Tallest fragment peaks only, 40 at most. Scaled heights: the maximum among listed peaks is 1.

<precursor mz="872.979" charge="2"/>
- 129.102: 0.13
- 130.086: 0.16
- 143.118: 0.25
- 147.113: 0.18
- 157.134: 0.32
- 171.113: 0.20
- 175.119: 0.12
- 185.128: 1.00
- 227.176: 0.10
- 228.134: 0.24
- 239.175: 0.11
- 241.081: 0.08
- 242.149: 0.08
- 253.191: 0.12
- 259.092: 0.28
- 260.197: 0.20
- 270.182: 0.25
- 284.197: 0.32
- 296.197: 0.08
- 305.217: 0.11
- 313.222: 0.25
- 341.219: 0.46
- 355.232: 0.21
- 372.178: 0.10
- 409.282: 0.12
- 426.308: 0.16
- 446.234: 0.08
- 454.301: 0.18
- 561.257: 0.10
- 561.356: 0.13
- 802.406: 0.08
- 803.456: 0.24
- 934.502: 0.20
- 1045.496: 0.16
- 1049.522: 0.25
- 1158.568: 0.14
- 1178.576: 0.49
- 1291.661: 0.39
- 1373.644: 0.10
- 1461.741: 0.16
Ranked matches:
1. IAVGLLEDMGNASTILK (99%)
Modifications: none; Chemical formula: C76H133N19O25S; Backbone bonds with an ion: 11 of 16; Protein: DUF47 domain-containing protein (H16_A2274, Q0K9F0); Location: 127-143; Organism: Cupriavidus necator; Observed mass: 1743.943 Da
Assigned peaks: [(185.128, "b2"), (1178.576, "y11"), (341.219, "b4"), (1291.661, "y12"), (157.134, "a2"), (284.197, "b3"), (1049.522, "y10"), (313.222, "a4"), (270.182, "internal VGL"), (143.118, "internal AV-CO"), (803.456, "y8"), (228.134, "internal AVG"), (260.197, "y2"), (934.502, "y9"), (171.113, "internal AV"), (454.301, "b5"), (147.113, "y1"), (130.086, "y1-NH3"), (1461.741, "y14"), (426.308, "a5"), (129.102, "y1-H2O"), (561.356, "y5"), (227.176, "internal LL")]

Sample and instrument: The sample was obtained from Cupriavidus necator H16. Conditions of this sample: strain: Re2058/pCB113 (derived from H16); material: promoter pull-down eluate from crude protein extract; medium: mineral salts medium with canola oil and urea; treatment: promoter DNA pull-down. The proteins had been digested by trypsin. The mass spectrometer was Q Exactive HF. The software merged each recognised isotope cluster into one peak at charge 1.